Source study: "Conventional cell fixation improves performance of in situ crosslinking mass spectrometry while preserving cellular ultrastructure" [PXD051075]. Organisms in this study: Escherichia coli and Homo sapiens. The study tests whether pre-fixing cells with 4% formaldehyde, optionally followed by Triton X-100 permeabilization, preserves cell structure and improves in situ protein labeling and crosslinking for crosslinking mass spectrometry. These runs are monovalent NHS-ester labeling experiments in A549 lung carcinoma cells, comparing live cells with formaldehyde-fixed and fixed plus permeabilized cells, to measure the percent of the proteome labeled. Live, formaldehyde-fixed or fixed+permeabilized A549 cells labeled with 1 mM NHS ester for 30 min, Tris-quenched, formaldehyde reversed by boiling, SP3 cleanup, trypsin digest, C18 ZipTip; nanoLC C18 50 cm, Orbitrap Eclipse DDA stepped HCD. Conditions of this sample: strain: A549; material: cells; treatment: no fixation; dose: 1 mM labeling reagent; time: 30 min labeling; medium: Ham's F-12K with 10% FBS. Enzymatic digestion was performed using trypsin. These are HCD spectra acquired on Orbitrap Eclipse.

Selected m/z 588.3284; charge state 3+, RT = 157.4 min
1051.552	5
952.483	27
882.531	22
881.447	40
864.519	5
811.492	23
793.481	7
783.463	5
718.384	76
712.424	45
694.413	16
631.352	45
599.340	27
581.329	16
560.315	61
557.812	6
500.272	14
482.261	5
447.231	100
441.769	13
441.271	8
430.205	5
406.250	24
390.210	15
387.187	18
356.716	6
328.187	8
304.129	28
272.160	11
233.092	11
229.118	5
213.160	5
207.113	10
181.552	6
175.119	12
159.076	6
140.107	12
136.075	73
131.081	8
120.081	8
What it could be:
1. SK(prop)DIVLVAYSALGSQR (80%)
Measured neutral mass: 1761.963 Da
Annotation:
internal SA-CO	131.081
imm Y	136.075
internal SA	159.076
y1	175.119
internal IV	213.160
internal DI	229.118
b2	272.160
internal DIV	328.187
b6²⁺	356.716
b3	387.187
y3	390.210
b7²⁺	406.250
y4-NH3	430.205
internal DIVL	441.271
b8²⁺	441.769
y4	447.231
b4-H2O	482.261
b4	500.272
b10-H2O²⁺	557.812
y5	560.315
b5-H2O	581.329
b5	599.340
y6	631.352
b6-H2O	694.413
b6	712.424
y7	718.384
b7-H2O	793.481
b7	811.492
b8-H2O	864.519
y8	881.447
b8	882.531
y9	952.483
y10	1051.552